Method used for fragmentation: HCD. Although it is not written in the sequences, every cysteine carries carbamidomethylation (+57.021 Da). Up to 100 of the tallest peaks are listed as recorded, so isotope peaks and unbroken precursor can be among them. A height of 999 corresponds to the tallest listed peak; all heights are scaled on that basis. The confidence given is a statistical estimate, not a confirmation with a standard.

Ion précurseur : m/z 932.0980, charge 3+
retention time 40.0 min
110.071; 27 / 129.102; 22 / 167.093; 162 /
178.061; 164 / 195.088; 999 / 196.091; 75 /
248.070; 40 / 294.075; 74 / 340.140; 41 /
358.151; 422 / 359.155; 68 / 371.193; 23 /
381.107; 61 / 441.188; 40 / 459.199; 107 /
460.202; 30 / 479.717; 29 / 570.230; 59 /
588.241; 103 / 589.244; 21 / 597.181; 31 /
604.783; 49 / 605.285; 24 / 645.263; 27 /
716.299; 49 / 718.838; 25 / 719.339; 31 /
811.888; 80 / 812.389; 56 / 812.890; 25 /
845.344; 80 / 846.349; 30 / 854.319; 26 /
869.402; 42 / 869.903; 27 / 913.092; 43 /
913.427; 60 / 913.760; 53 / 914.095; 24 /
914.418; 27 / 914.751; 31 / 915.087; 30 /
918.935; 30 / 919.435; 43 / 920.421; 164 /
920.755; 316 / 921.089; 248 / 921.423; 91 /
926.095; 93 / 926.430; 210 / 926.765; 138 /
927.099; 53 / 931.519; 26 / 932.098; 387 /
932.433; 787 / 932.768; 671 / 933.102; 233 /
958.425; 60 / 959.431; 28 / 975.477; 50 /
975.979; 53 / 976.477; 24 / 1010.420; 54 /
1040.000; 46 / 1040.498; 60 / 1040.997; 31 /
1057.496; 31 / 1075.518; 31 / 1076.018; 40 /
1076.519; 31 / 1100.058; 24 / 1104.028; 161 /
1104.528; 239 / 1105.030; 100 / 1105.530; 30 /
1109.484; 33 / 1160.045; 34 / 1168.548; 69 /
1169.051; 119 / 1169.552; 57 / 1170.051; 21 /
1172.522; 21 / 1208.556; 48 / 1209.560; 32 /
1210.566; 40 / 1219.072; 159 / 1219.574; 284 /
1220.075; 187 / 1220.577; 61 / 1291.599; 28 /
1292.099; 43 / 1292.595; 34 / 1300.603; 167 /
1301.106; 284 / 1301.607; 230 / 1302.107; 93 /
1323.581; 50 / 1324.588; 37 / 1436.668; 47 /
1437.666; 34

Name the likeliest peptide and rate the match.
1. GHYTEGAELVDSVLDVVRKESESCD - 99%

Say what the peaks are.
b(2)	195.09
precursor(3+)+i	932.43
precursor(3+)+2i	932.77
b(3)	358.15
precursor(3+)	932.10
y(22)(2+)+i	1219.57
y(23)(2+)+i	1301.11
y(20)(2+)+i	1104.53
precursor(3+)+3i	933.10
y(23)(2+)+2i	1301.61
precursor-NH3(3+)	926.43
y(22)(2+)+2i	1220.08
y(23)(2+)	1300.60
a(2)	167.09
y(20)(2+)	1104.03
y(22)(2+)	1219.07
precursor-NH3(3+)+i	926.77
y(21)(2+)+i	1169.05
b(4)	459.20
b(5)	588.24
y(20)(2+)+2i	1105.03
precursor-H2O(3+)	926.10
y(23)(2+)+3i	1302.11
y(14)(2+)	811.89
b(8)	845.34
b(2)+i	196.09
y(2)	294.08
y(21)(2+)	1168.55
int. TEGA	359.16
y(3)	381.11
y(22)(2+)+3i	1220.58
y(24)(3+)+i	913.43
y(18)(2+)+i	1040.50
b(9)	958.43
b(5)-H2O	570.23
y(21)(2+)+2i	1169.55
y(14)(2+)+i	812.39
y(8)	1010.42
y(17)(2+)+i	975.98
precursor-NH3(3+)+2i	927.10
y(24)(3+)+2i	913.76
y(17)(2+)	975.48
y(11)	1323.58
y(10)(2+)	604.78
b(7)	716.30
y(10)	1208.56
y(12)	1436.67
y(18)(2+)	1040.00
y(24)(3+)	913.09
y(23)-H2O(2+)+i	1292.10
y(16)(2+)+i	919.44
y(15)(2+)	869.40
b(3)-H2O	340.14
y(19)(2+)+i	1076.02
b(4)-H2O	441.19
y(22)-NH3(2+)	1210.57
int. SC	248.07
y(11)+i	1324.59
y(21)-NH3(2+)	1160.05
y(23)-H2O(2+)+2i	1292.60
y(12)+i	1437.67
y(9)	1109.48
y(10)+i	1209.56
y(19)(2+)	1075.52
y(19)(2+)+2i	1076.52
y(18)(2+)+2i	1041.00
y(12)(2+)+i	719.34
b(10)	1057.50
y(5)	597.18
b(8)+i	846.35
b(4)+i	460.20
y(20)(2+)+3i	1105.53
y(16)(2+)	918.94
b(9)(2+)	479.72
b(9)+i	959.43
y(23)-H2O(2+)	1291.60
immonium H	110.07
y(15)(2+)+i	869.90
b(6)	645.26
y(7)	854.32
y(12)(2+)	718.84
y(14)(2+)+2i	812.89
y(10)(2+)+i	605.29
y(24)(3+)+3i	914.10
y(17)(2+)+2i	976.48
int. GAEL	371.19
y(21)(2+)+3i	1170.05
b(5)+i	589.24
b(11)	1172.52